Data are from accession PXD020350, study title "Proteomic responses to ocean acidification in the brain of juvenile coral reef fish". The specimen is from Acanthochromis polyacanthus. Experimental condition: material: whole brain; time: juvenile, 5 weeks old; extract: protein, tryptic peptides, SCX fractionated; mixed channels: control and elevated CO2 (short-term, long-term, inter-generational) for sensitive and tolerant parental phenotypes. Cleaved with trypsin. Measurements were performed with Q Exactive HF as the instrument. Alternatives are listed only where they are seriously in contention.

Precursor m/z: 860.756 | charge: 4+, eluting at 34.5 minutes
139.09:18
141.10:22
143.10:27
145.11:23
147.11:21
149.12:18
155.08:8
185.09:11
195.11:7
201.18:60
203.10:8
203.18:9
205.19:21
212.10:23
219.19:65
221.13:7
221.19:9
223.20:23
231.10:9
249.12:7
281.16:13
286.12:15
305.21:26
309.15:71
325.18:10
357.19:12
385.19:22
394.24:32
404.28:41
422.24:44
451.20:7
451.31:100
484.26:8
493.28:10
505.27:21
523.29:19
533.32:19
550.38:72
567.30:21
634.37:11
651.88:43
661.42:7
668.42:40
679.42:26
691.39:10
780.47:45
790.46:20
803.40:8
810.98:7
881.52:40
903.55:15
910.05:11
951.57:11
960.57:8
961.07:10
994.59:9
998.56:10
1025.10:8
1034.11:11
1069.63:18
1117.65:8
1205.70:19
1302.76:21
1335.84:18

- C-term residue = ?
  K (lysine).

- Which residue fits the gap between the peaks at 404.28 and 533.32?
  The two peaks differ by 129.04; this matches glutamate (E), residue mass 129.04.

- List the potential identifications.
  {"[iTRAQ8plex]-VETGVLK[iTRAQ8plex]PGMVVTFAPPNLTTEVK[iTRAQ8plex]": "99%"}

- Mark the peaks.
  155.08 -> PG internal, 185.09 -> TT-H2O internal, 195.11 -> PP internal, 203.10 -> TT internal, 212.10 -> PN internal, 221.13 -> TF-CO internal, 231.10 -> ET internal, 249.12 -> TF internal, 286.12 -> PGM internal, 305.21 -> whole tag, 309.15 -> PPN internal, 325.18 -> PNL internal, 385.19 -> PGMV internal, 404.28 -> b1, 422.24 -> PPNL internal, 451.31 -> y1, 484.26 -> PGMVV internal, 523.29 -> PPNLT internal, 533.32 -> b2, 550.38 -> y2, 634.37 -> b3, 651.88 -> y9(2+), 661.42 -> y3-H2O, 668.42 -> b7(2+), 679.42 -> y3, 691.39 -> b4, 780.47 -> y4, 790.46 -> b5, 810.98 -> b10(2+), 881.52 -> y5, 903.55 -> b6, 910.05 -> b12(2+), 951.57 -> b13-H2O(2+), 960.57 -> b13(2+), 961.07 -> b13(2+) M+1, 994.59 -> y6, 1025.10 -> b14-H2O(2+), 1034.11 -> b14(2+), 1069.63 -> b15(2+), 1205.70 -> y8, 1302.76 -> y9, 1335.84 -> b7

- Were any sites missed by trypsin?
  Missed sites: 0.

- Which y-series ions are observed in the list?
  y1, y2, y3, y4, y5, y6, y8 and y9.

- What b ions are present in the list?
  b1, b2, b3, b4, b5, b6, b7, b10, b12, b13, b14 and b15.

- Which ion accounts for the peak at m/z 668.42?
  The peak at m/z 668.42 comes from b7(2+), that is, the first 7 residues (VETGVLK), charge 2+.